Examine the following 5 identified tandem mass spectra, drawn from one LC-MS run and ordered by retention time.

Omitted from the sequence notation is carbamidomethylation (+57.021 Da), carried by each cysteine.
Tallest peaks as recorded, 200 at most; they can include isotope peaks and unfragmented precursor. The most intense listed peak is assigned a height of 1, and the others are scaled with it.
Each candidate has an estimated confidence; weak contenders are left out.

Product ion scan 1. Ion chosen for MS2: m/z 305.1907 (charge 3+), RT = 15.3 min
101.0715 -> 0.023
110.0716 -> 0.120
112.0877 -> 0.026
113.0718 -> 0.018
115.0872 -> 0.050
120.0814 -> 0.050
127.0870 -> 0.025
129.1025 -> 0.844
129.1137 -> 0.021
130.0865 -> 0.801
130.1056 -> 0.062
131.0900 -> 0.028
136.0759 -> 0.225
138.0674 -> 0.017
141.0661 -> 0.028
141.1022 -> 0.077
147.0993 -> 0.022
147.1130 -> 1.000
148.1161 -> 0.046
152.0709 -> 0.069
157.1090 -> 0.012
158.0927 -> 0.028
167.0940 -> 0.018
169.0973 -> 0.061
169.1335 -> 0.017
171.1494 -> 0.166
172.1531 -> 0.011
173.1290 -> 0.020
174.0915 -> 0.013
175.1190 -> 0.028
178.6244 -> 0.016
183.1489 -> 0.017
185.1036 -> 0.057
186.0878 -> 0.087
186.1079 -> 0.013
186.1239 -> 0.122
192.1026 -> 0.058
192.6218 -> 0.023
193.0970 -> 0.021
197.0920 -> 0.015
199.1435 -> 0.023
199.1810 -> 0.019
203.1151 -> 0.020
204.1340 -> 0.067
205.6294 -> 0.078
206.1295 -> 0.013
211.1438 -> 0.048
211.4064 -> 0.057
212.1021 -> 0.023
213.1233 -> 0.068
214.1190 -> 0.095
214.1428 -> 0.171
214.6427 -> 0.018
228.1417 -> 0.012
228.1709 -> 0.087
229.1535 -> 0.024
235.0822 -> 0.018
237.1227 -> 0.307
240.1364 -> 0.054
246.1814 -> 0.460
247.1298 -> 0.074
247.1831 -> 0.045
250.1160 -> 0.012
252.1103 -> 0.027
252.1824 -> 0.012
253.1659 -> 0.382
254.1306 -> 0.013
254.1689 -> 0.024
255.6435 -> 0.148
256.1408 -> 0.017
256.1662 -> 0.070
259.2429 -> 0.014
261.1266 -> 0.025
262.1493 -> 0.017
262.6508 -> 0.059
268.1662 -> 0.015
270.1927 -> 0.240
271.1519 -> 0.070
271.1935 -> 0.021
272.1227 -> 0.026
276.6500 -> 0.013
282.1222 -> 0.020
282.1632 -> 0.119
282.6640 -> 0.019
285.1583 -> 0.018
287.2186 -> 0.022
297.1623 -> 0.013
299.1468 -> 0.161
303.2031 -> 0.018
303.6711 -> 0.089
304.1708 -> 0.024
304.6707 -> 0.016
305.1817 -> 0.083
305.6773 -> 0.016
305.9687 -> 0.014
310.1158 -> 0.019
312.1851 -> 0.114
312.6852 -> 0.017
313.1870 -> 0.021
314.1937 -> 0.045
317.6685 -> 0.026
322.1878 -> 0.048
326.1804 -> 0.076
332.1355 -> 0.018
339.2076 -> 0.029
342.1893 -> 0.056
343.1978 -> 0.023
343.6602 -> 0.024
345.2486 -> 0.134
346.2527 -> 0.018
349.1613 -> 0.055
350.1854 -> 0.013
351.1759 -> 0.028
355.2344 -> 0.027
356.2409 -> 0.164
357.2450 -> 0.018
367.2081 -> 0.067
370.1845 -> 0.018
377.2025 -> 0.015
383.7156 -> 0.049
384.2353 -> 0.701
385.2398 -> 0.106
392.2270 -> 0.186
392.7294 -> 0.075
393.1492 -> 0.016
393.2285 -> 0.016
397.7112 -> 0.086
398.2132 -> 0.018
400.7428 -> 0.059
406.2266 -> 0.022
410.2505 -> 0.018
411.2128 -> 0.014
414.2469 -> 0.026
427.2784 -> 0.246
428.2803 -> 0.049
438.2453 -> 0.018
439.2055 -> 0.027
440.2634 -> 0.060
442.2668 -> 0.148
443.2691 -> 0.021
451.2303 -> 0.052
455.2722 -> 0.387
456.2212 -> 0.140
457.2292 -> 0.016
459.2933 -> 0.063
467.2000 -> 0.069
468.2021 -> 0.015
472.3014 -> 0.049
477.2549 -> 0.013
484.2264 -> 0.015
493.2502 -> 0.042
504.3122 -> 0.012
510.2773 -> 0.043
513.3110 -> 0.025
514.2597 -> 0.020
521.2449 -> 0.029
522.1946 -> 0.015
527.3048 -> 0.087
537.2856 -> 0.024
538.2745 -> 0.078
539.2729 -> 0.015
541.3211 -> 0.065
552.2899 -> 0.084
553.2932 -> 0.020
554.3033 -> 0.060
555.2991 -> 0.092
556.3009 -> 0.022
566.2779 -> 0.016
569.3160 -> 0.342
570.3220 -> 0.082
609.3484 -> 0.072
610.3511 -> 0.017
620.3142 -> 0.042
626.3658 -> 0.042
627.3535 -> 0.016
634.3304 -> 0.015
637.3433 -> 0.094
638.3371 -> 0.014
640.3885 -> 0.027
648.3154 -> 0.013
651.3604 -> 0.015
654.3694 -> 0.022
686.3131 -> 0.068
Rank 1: IRNANVVK
Chance of being right: 99%
PTMs: none | Molecular formula: C39H72N14O11 | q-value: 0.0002 | Taxon: Clostridioides difficile | Order not shown by the fragments: none
Peak labels: 147.1130 -> y1, 246.1814 -> y2, 345.2486 -> y3, 173.1290 -> y3 2+, 459.2933 -> y4, 400.7428 -> y7 2+, 270.1927 -> b2, 384.2353 -> b3, 192.6218 -> b3 2+, 455.2722 -> b4, 228.1417 -> b4 2+, 569.3160 -> b5, 285.1583 -> b5 2+, 129.1025 -> y1-H2O, 130.0865 -> y1-NH3, 228.1709 -> y2-H2O, 229.1535 -> y2-NH3, 442.2668 -> y4-NH3, 392.2270 -> y7-NH3 2+, 252.1824 -> b2-H2O, 253.1659 -> b2-NH3, 127.0870 -> b2-NH3 2+, 367.2081 -> b3-NH3, 438.2453 -> b4-NH3, 552.2899 -> b5-NH3, 276.6500 -> b5-NH3 2+, 651.3604 -> b6-NH3, 326.1804 -> b6-NH3 2+, 356.2409 -> a3, 427.2784 -> a4, 541.3211 -> a5, 158.0927 -> internal-NA-CO, 171.1494 -> internal-VV-CO, 186.0878 -> internal-NA, 186.1239 -> internal-NV-CO, 199.1435 -> internal-VV, 214.1190 -> internal-NV, 271.1519 -> internal-RN, 313.1870 -> internal-NVV, 342.1893 -> internal-RNA, 112.0877 -> imm. R-NH3, 129.1137 -> imm. R, 130.1056 -> y1-H2O iso1, 131.0900 -> y1-NH3 iso1, 148.1161 -> y1 iso1, 172.1531 -> internal-VV-CO iso1, 247.1831 -> y2 iso1, 254.1689 -> b2-NH3 iso1, 271.1935 -> b2 iso1, 346.2527 -> y3 iso1, 357.2450 -> a3 iso1, 385.2398 -> b3 iso1, 392.7294 -> y7-NH3 2+ iso1, 393.2285 -> y7-NH3 2+ iso2, 428.2803 -> a4 iso1, 443.2691 -> y4-NH3 iso1, 553.2932 -> b5-NH3 iso1, 570.3220 -> b5 iso1

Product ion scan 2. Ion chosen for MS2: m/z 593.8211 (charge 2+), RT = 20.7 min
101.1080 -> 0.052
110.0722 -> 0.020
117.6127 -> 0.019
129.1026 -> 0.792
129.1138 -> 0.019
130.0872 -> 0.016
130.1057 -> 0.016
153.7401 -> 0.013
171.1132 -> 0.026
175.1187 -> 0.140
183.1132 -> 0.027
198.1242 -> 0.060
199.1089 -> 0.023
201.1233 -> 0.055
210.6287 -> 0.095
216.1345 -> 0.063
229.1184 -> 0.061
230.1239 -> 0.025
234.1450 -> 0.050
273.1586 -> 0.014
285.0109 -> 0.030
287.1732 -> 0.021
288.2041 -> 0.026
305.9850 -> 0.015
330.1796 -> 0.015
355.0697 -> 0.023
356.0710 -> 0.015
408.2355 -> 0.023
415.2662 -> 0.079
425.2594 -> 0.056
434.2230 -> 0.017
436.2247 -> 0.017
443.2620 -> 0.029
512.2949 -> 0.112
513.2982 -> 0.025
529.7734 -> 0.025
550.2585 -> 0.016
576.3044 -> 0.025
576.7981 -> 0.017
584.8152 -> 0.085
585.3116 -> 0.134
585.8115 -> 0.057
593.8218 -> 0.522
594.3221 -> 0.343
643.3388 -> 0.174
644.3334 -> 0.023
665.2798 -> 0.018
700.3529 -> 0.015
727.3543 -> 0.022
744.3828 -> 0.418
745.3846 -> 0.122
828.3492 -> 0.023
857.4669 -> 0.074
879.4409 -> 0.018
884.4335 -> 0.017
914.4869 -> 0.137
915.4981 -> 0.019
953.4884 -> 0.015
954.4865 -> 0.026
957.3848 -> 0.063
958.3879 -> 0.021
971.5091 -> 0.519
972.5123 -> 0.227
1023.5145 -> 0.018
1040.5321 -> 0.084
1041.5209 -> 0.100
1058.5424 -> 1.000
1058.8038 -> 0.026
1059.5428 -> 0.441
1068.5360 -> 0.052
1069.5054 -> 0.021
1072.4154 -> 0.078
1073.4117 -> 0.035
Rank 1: KSGGITMSHLR
Chance of being right: 99%
PTMs: none | Molecular formula: C49H87N17O15S | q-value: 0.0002 | Taxon: Clostridioides difficile | Order not shown by the fragments: none
Peak labels: 175.1187 -> y1, 288.2041 -> y2, 425.2594 -> y3, 512.2949 -> y4, 643.3388 -> y5, 744.3828 -> y6, 857.4669 -> y7, 914.4869 -> y8, 971.5091 -> y9, 1058.5424 -> y10, 529.7734 -> y10 2+, 216.1345 -> b2, 273.1586 -> b3, 330.1796 -> b4, 443.2620 -> b5, 408.2355 -> y3-NH3, 727.3543 -> y6-NH3, 953.4884 -> y9-H2O, 954.4865 -> y9-NH3, 1040.5321 -> y10-H2O, 1041.5209 -> y10-NH3, 198.1242 -> b2-H2O, 199.1089 -> b2-NH3, 101.1080 -> a1, 415.2662 -> a5, 584.8152 -> p-H2O 2+, 585.3116 -> p-NH3 2+, 593.8218 -> p 2+, 171.1132 -> internal-GI, 110.0722 -> imm. H, 129.1138 -> imm. R, 513.2982 -> y4 iso1, 585.8115 -> p-NH3 2+ iso1, 594.3221 -> p 2+ iso1, 745.3846 -> y6 iso1, 915.4981 -> y8 iso1, 972.5123 -> y9 iso1, 1059.5428 -> y10 iso1

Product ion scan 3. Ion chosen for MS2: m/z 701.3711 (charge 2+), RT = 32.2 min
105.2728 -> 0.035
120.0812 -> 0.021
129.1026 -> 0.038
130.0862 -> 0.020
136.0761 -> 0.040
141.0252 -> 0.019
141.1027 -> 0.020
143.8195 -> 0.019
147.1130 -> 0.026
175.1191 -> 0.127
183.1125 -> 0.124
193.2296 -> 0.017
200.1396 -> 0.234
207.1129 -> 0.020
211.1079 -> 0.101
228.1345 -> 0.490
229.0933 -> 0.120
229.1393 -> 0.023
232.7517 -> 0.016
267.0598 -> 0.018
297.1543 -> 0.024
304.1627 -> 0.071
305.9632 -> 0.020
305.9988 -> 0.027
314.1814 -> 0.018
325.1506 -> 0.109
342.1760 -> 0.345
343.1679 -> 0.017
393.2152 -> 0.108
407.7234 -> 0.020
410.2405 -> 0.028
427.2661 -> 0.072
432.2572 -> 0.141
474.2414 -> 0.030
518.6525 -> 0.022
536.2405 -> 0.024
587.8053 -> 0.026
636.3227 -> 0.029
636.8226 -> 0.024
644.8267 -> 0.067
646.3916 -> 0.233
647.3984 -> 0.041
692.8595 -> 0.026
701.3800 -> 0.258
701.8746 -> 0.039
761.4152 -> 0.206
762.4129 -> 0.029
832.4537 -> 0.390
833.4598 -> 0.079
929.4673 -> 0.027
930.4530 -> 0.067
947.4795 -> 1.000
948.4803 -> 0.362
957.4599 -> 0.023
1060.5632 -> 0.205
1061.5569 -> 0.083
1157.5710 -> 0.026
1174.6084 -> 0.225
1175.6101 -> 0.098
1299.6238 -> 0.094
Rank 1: LNNIDADTIKER
Chance of being right: 99%
PTMs: none | Molecular formula: C58H100N18O22 | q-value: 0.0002 | Taxon: Clostridioides difficile | Order not shown by the fragments: T8-I9
Peak labels: 175.1191 -> y1, 304.1627 -> y2, 432.2572 -> y3, 646.3916 -> y5, 761.4152 -> y6, 832.4537 -> y7, 947.4795 -> y8, 474.2414 -> y8 2+, 1060.5632 -> y9, 1174.6084 -> y10, 587.8053 -> y10 2+, 644.8267 -> y11 2+, 228.1345 -> b2, 342.1760 -> b3, 407.7234 -> y7-H2O 2+, 929.4673 -> y8-H2O, 930.4530 -> y8-NH3, 1157.5710 -> y10-NH3, 211.1079 -> b2-NH3, 325.1506 -> b3-NH3, 200.1396 -> a2, 314.1814 -> a3, 692.8595 -> p-NH3 2+, 229.0933 -> internal-NN, 229.1393 -> b2 iso1, 647.3984 -> y5 iso1, 762.4129 -> y6 iso1, 833.4598 -> y7 iso1, 948.4803 -> y8 iso1, 1175.6101 -> y10 iso1

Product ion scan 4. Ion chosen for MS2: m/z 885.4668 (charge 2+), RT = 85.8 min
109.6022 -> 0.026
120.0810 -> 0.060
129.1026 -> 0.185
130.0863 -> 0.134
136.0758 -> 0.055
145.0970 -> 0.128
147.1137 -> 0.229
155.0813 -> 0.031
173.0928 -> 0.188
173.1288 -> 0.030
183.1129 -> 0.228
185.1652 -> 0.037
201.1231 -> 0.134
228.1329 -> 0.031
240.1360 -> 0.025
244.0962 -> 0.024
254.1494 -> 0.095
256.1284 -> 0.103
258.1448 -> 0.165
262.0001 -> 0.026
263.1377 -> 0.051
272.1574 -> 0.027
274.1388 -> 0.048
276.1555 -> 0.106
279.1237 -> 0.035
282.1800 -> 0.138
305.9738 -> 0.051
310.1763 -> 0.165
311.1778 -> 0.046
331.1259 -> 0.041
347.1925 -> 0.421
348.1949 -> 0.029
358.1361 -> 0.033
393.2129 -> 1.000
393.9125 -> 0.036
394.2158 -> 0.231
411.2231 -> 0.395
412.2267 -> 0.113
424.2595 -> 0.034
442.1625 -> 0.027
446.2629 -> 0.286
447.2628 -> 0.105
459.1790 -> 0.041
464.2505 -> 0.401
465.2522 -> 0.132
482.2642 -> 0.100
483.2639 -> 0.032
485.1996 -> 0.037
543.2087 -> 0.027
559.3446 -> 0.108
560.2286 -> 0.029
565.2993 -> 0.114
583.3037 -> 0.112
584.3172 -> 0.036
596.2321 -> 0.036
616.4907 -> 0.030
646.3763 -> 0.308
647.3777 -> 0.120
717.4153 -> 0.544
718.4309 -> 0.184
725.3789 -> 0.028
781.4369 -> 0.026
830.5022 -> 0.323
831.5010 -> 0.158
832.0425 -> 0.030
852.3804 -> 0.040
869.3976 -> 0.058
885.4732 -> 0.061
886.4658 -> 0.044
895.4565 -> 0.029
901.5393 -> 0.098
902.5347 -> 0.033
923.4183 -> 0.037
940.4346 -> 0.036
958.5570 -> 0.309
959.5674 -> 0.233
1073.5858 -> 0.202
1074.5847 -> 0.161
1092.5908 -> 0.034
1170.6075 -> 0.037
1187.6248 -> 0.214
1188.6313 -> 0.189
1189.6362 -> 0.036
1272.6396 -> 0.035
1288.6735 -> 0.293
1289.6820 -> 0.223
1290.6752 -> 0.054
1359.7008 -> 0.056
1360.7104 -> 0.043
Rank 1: [-17.0265]-QVVTATNDGAIASIVAEK
Chance of being right: 99%
PTMs: cyclisation to pyroglutamate on the N-terminus | Molecular formula: C76H128N20O28 | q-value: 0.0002 | Taxon: Clostridioides difficile | Order not shown by the fragments: Q1-V3
Peak labels: 147.1137 -> y1, 276.1555 -> y2, 347.1925 -> y3, 446.2629 -> y4, 559.3446 -> y5, 646.3763 -> y6, 717.4153 -> y7, 830.5022 -> y8, 901.5393 -> y9, 958.5570 -> y10, 1073.5858 -> y11, 1187.6248 -> y12, 1288.6735 -> y13, 1359.7008 -> y14, 310.1763 -> b3, 411.2231 -> b4, 482.2642 -> b5, 583.3037 -> b6, 869.3976 -> b9, 940.4346 -> b10, 129.1026 -> y1-H2O, 130.0863 -> y1-NH3, 258.1448 -> y2-H2O, 1170.6075 -> y12-NH3, 393.2129 -> b4-H2O, 464.2505 -> b5-H2O, 565.2993 -> b6-H2O, 852.3804 -> b9-NH3, 923.4183 -> b10-NH3, 183.1129 -> a2, 282.1800 -> a3, 885.4732 -> p 2+, 145.0970 -> internal-TA-CO, 155.0813 -> internal-TA-H2O, 173.0928 -> internal-TA, 173.1288 -> internal-VT-CO, 201.1231 -> internal-VT, 256.1284 -> internal-TAT-H2O, 274.1388 -> internal-TAT, 331.1259 -> internal-TND, 358.1361 -> internal-NDGA, 311.1778 -> b3 iso1, 348.1949 -> y3 iso1, 394.2158 -> b4-H2O iso1, 412.2267 -> b4 iso1, 447.2628 -> y4 iso1, 465.2522 -> b5-H2O iso1, 483.2639 -> b5 iso1, 647.3777 -> y6 iso1, 831.5010 -> y8 iso1, 902.5347 -> y9 iso1, 959.5674 -> y10 iso1, 1074.5847 -> y11 iso1, 1188.6313 -> y12 iso1, 1189.6362 -> y12 iso2, 1289.6820 -> y13 iso1, 1290.6752 -> y13 iso2, 1360.7104 -> y14 iso1

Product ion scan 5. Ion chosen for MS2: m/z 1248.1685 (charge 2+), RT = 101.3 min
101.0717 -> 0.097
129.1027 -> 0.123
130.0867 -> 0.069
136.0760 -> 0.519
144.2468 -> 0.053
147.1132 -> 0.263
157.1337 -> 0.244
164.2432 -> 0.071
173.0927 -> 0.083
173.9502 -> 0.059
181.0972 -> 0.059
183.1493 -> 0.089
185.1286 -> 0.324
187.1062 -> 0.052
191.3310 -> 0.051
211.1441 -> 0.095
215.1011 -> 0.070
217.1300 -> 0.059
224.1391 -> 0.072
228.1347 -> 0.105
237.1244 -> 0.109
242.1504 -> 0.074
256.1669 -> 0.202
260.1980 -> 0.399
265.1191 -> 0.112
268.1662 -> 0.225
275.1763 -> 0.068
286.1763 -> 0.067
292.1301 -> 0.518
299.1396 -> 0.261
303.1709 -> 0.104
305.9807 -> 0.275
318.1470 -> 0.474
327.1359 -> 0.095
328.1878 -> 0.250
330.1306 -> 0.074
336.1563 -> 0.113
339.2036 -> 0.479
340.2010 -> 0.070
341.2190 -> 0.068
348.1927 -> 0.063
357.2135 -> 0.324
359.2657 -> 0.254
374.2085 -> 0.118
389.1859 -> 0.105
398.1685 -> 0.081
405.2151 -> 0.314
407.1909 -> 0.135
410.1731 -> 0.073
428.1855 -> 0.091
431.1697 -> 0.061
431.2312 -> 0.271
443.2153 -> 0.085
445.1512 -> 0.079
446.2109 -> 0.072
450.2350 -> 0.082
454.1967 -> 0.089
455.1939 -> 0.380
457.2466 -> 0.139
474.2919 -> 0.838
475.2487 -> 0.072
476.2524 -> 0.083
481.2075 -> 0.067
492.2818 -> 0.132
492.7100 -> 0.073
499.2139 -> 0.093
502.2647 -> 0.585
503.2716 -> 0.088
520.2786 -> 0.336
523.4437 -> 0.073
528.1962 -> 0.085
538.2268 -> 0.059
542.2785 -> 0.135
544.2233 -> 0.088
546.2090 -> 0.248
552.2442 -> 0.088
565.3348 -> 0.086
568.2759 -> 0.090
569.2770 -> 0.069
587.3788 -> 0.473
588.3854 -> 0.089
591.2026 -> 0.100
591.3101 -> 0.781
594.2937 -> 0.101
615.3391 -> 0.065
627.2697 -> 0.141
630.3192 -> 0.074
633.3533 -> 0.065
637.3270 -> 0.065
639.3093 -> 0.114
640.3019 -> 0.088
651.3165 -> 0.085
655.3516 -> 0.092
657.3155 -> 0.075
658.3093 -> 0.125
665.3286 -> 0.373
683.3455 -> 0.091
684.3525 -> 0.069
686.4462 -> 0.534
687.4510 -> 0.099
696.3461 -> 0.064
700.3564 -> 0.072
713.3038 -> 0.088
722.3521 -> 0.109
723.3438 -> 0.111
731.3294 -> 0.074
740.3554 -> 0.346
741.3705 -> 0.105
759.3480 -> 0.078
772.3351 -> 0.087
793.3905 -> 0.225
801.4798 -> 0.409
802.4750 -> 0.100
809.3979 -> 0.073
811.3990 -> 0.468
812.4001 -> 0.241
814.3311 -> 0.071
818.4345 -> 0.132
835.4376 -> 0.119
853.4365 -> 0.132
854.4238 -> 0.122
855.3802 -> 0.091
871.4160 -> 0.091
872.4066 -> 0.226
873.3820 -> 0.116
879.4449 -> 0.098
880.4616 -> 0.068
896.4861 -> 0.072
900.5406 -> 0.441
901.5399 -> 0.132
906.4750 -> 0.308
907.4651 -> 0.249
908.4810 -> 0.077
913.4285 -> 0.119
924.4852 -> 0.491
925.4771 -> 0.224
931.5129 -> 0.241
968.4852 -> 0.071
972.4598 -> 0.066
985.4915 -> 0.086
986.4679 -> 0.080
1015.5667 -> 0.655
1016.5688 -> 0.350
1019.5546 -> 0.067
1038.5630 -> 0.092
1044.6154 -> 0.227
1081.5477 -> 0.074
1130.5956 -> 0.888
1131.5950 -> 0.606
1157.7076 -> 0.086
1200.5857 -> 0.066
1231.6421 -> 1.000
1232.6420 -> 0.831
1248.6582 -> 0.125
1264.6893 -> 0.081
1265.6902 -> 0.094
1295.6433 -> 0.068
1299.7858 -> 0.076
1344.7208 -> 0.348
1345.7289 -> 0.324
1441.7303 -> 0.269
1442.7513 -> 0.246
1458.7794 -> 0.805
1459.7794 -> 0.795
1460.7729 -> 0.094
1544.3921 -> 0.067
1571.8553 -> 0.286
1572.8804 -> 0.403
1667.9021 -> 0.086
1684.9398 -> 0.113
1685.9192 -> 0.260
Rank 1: ALATYYQLINLTDDVDVIDVLK
Chance of being right: 99%
PTMs: none | Molecular formula: C114H183N25O37 | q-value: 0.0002 | Taxon: Clostridioides difficile | Order not shown by the fragments: A1-L2
Peak labels: 147.1132 -> y1, 260.1980 -> y2, 359.2657 -> y3, 474.2919 -> y4, 587.3788 -> y5, 686.4462 -> y6, 801.4798 -> y7, 900.5406 -> y8, 1015.5667 -> y9, 1130.5956 -> y10, 1231.6421 -> y11, 1344.7208 -> y12, 1458.7794 -> y13, 1571.8553 -> y14, 1684.9398 -> y15, 185.1286 -> b2, 256.1669 -> b3, 357.2135 -> b4, 520.2786 -> b5, 683.3455 -> b6, 811.3990 -> b7, 924.4852 -> b8, 1264.6893 -> b11, 129.1027 -> y1-H2O, 130.0867 -> y1-NH3, 1667.9021 -> y15-NH3, 339.2036 -> b4-H2O, 502.2647 -> b5-H2O, 665.3286 -> b6-H2O, 793.3905 -> b7-H2O, 906.4750 -> b8-H2O, 907.4651 -> b8-NH3, 1019.5546 -> b9-H2O, 157.1337 -> a2, 492.2818 -> a5, 896.4861 -> a8, 173.0927 -> internal-AT, 187.1062 -> internal-DV-CO, 215.1011 -> internal-DV, 228.1347 -> internal-IN, 237.1244 -> internal-TY-CO, 242.1504 -> internal-QL, 265.1191 -> internal-TY, 268.1662 -> internal-LAT-H2O, 286.1763 -> internal-LAT, 292.1301 -> internal-YQ, 299.1396 -> internal-YY-CO, 318.1470 -> internal-ATY-H2O, 327.1359 -> internal-YY, 328.1878 -> internal-DVI, 330.1306 -> internal-DDV, 336.1563 -> internal-ATY, 341.2190 -> internal-LIN, 405.2151 -> internal-YQL, 410.1731 -> internal-TYY-H2O, 428.1855 -> internal-TYY, 443.2153 -> internal-DVID, 455.1939 -> internal-YYQ, 568.2759 -> internal-YYQL, 101.0717 -> imm. Q, 136.0760 -> imm. Y, 503.2716 -> b5-H2O iso1, 569.2770 -> internal-YYQL iso1, 588.3854 -> y5 iso1, 684.3525 -> b6 iso1, 687.4510 -> y6 iso1, 812.4001 -> b7 iso1, 901.5399 -> y8 iso1, 1016.5688 -> y9 iso1, 1131.5950 -> y10 iso1, 1232.6420 -> y11 iso1, 1265.6902 -> b11 iso1, 1345.7289 -> y12 iso1, 1459.7794 -> y13 iso1, 1460.7729 -> y13 iso2

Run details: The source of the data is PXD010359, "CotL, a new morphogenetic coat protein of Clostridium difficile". Derived from Clostridioides difficile 630. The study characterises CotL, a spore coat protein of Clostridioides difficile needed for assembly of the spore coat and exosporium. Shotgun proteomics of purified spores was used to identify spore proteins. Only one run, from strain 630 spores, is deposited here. The sample: strain: 630; material: spores; extract: total spore proteins, urea 8 M. Enzyme: trypsin. How were the spectra acquired? On Q Exactive HF, using HCD.